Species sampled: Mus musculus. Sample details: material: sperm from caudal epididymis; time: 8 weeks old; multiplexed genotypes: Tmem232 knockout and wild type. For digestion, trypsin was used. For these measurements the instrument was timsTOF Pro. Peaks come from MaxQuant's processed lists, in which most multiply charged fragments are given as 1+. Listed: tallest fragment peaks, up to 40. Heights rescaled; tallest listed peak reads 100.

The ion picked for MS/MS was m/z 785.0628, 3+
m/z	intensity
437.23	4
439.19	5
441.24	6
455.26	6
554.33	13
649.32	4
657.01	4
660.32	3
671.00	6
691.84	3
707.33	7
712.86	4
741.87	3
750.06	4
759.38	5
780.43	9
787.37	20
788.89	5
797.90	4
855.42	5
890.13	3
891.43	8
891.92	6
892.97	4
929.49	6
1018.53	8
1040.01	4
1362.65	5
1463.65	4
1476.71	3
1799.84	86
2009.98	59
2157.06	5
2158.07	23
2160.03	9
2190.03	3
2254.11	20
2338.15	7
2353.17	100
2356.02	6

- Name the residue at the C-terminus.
  Lysine, K.

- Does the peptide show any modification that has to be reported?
  Yes. Present: carbamidomethylation on C11 and carbamidomethylation on C17.

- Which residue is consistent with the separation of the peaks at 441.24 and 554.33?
  Peak-to-peak difference 113.09; matches leucine or isoleucine (L/I), residue mass 113.08.

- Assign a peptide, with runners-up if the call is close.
  VPFPIPEPDGC(cam)KSGINC(cam)PIQK
Match confidence: 99%

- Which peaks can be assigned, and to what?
  internal PEPD at 439.19 | b_4 at 441.24 | internal PFPI at 455.26 | b_5 at 554.33 | internal PIPEPD at 649.32 | b_12-H2O++ at 660.32 | b_13++ at 712.86 | y_6 at 759.38 | b_7 at 780.43 | y_14++ at 787.37 | b_15-H2O++ at 788.89 | b_15++ at 797.90 | y_16-H2O++ at 891.43 | y_16-NH3++ at 891.92 | y_8 at 929.49 | b_19++ at 1040.01 | y_13 at 1476.71 | y_16 at 1799.84 | y_18 at 2009.98 | y_19 at 2157.06 | b_20-NH3 at 2190.03 | y_20 at 2254.11 | precursor at 2353.17

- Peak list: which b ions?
  b4, b5, b7, b13, b15 and b19.

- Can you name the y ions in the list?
  y6, y8, y13, y14, y16, y18, y19 and y20.

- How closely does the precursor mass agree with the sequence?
  +2.5 ppm, based on a calculated m/z of 785.0608.